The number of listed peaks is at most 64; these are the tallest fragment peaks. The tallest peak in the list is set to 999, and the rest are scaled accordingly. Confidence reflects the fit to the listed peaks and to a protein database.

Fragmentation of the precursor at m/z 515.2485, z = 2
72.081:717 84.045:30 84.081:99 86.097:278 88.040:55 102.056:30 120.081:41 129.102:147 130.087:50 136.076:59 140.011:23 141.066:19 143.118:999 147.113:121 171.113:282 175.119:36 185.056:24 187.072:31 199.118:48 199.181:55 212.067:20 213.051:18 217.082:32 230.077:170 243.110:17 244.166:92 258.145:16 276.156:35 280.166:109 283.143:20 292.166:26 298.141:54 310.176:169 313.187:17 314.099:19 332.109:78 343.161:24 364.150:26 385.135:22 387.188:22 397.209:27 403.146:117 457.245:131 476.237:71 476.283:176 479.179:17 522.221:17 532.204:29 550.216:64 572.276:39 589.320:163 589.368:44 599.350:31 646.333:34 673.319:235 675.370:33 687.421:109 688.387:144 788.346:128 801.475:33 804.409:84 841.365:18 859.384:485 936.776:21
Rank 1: AVADTDFYK - 0.99
PTMs: none
Error: +0.9 ppm
Cleavages seen: 7 of 8
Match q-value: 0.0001
Protein match: Putative guanine nucleotide-binding protein beta 1, 4 (G protein beta1, 4) (G4VTR5)
Location: 56-64
Species: Schistosoma mansoni
Labelled peaks: 147.11: y1 | 310.18: y2 | 457.25: y3 | 572.28: y4 | 673.32: y5 | 788.35: y6 | 859.38: y7 | 171.11: b2 | 129.10: y1-H2O | 130.09: y1-NH3 | 292.17: y2-H2O | 841.37: y7-H2O | 143.12: a2 | 187.07: internal AD | 217.08: internal DT | 314.10: internal DTD-H2O | 332.11: internal DTD | 364.15: internal TDF | 387.19: internal VADT | 403.15: internal ADTD | 479.18: internal DTDF | 72.08: immonium V | 84.08: immonium K-NH3 | 88.04: immonium D | 120.08: immonium F | 136.08: immonium Y

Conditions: organism=Schistosoma mansoni. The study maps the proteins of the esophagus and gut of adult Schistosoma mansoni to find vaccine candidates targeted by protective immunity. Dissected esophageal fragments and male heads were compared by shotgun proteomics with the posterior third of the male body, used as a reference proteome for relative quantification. Protein cleavage by trypsin.